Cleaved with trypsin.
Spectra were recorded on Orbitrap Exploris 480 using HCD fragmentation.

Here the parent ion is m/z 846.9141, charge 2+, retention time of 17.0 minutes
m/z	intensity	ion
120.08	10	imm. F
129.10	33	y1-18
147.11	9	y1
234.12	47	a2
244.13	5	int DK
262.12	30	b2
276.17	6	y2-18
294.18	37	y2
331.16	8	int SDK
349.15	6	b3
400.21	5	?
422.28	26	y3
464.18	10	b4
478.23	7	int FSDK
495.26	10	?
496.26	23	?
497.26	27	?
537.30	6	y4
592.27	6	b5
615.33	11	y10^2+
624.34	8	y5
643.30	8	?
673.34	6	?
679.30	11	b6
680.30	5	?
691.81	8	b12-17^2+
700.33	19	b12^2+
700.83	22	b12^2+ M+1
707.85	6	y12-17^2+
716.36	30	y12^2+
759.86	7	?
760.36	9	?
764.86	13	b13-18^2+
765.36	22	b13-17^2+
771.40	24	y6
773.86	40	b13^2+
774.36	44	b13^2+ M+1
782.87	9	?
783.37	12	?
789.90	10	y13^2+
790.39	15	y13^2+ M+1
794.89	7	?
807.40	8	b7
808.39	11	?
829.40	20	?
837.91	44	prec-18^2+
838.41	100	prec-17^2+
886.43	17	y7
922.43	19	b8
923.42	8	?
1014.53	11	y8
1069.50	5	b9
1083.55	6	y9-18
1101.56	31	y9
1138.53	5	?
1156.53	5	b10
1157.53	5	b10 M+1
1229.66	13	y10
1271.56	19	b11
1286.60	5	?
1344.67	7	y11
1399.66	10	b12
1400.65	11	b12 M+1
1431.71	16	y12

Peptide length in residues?
Residue count: 14.

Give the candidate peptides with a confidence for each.
NFSDKSKDFSDKFK (prob. 99%)